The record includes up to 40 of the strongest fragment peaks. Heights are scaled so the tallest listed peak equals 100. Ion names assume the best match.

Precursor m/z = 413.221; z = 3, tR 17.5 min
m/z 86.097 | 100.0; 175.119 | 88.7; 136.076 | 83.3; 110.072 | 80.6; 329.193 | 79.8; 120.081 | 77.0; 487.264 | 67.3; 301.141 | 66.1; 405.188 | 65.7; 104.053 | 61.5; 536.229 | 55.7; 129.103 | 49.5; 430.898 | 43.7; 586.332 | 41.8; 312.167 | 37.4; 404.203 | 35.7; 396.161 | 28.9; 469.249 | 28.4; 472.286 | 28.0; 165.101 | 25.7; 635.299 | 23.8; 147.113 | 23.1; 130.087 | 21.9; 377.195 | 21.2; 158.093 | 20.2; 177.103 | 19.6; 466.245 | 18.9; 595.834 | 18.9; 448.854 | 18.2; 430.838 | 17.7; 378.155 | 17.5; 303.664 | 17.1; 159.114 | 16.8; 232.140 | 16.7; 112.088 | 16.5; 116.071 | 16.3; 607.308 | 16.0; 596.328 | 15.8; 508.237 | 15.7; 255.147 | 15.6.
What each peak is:
175.119 → y1 +R
232.140 → y2 +G
329.193 → y3 +P
165.101 → y3++
487.264 → y5 +GT
586.332 → y6 +V
312.167 → y3-NH3
469.249 → y5-H2O
404.203 → b4-H2O
405.188 → b4-NH3
536.229 → b5-NH3
635.299 → b6-NH3
158.093 → a2
104.053 → Imm-M
110.072 → Imm-H
112.088 → Imm-R-NH3
Proposed peptide: QGVHMVVGTPGR
Chance of being right: 90%
Next best: n/a
Chemical formula: C52H88N18O15S
Calculated mass: 1236.6397 Da
Backbone bonds with an ion: 5 of 11
From protein: RNA helicase (PF3D7_1468700, Q8IKF0)
Protein positions: 140-151
Observed mass: 1236.641 Da
Order not shown by the fragments: Q1-V6, G8-T9

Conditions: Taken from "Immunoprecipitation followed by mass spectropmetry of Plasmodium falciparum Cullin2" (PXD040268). Species sampled: Plasmodium falciparum 3D7. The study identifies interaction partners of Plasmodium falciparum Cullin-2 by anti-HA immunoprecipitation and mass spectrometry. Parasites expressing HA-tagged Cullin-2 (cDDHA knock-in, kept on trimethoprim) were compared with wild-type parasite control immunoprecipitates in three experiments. Sample conditions: material: asexual blood-stage parasites (saponin-isolated); genotype: PfCullin-2-cDDHA knock-in (HA-tagged); treatment: bait PfCullin-2-HA; extract: anti-HA immunoprecipitate. Proteins were proteolysed with trypsin. For these measurements the instrument was Q Exactive HF and fragmentation was done by HCD.